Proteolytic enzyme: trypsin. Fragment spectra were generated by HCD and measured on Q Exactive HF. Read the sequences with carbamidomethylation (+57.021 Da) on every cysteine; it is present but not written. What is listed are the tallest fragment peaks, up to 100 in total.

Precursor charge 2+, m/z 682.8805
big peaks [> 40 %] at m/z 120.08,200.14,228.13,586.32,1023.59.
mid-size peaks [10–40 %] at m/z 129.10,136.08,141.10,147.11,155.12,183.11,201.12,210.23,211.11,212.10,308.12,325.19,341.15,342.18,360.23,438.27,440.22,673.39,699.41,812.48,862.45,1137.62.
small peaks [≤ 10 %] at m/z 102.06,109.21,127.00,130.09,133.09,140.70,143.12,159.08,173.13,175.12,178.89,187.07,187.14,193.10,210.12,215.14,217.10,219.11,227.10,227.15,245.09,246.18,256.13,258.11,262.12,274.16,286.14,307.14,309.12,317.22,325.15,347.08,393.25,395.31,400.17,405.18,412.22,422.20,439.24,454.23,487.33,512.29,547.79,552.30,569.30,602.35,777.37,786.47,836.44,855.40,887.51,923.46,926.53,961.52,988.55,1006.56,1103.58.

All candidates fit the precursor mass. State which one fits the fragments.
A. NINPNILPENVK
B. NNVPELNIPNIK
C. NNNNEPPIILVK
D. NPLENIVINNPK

A: NINPNILPENVK.

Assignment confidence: firm
Ion assignments: 147.11 -> y1+ +K, 246.18 -> y2+ +V, 360.23 -> y3+ +N, 586.32 -> y5+ +PE, 699.41 -> y6+ +L, 812.48 -> y7+ +I, 926.53 -> y8+ +N, 1023.59 -> y9+ +P, 512.29 -> y9++, 1137.62 -> y10+ +N, 228.13 -> b2+ +NI, 342.18 -> b3+ +N, 439.24 -> b4+ +P, 129.10 -> y1-H2O+, 130.09 -> y1-NH3+, 569.30 -> y5-NH3+, 1006.56 -> y9-NH3+, 210.12 -> b2-H2O+, 211.11 -> b2-NH3+, 325.15 -> b3-NH3+, 422.20 -> b4-NH3+, 200.14 -> a2+, 212.10 -> internal NP, 227.10 -> internal PE, 325.19 -> internal INP, 341.15 -> internal PEN, 438.27 -> internal PNIL, 440.22 -> internal PENV, 102.06 -> immonium E